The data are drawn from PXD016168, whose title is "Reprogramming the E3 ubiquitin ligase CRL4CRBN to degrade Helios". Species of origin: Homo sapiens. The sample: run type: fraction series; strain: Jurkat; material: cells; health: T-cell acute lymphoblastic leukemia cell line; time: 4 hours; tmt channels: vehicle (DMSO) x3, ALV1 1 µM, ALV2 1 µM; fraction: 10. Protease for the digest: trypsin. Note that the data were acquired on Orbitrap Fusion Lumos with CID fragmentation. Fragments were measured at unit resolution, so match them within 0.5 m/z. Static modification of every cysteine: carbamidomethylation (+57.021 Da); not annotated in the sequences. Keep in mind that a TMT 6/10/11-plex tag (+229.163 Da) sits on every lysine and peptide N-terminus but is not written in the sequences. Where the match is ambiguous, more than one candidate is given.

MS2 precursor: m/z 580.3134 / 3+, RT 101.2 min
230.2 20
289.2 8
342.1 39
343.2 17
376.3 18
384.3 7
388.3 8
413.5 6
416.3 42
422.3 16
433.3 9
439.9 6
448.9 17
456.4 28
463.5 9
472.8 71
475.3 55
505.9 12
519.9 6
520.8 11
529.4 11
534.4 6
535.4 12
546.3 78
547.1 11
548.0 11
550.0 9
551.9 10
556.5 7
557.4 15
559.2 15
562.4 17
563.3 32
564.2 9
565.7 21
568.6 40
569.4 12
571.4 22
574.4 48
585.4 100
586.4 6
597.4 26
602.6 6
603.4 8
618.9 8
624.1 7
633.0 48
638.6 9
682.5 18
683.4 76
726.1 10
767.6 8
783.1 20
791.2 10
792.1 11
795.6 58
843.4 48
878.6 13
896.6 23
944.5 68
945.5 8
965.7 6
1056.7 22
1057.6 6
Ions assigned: 289.2 = y2, 475.3 = y3, 546.3 = y4, 683.4 = y5, 843.4 = y6, 422.3 = y6++, 944.5 = y7, 472.8 = y7++, 529.4 = y8++, 456.4 = b2, 585.4 = b3, 682.5 = b4, 795.6 = b5, 896.6 = b6, 448.9 = b6++, 1056.7 = b7, 597.4 = b8++, 633.0 = b9++, 726.1 = b10++, 783.1 = b11++, 878.6 = b6-H2O, 439.9 = b6-H2O++, 519.9 = b7-H2O++, 624.1 = b9-H2O++, 557.4 = a3, 767.6 = a5, 574.4 = precursor-H2O+++, 547.1 = y4 M+1, 586.4 = b3 M+1, 945.5 = y7 M+1
Putative peptide: LLEPITCHAWNR (prob. 99%)
Modifications: only the fixed ones
Chemical formula: C75[13C]4H124N21[15N]O20S
Error: -0.2 ppm
Explained intensity: 66%
Taxon: Homo sapiens
Precursor neutral mass: 1737.918 Da
Order not shown by the fragments: L1-L2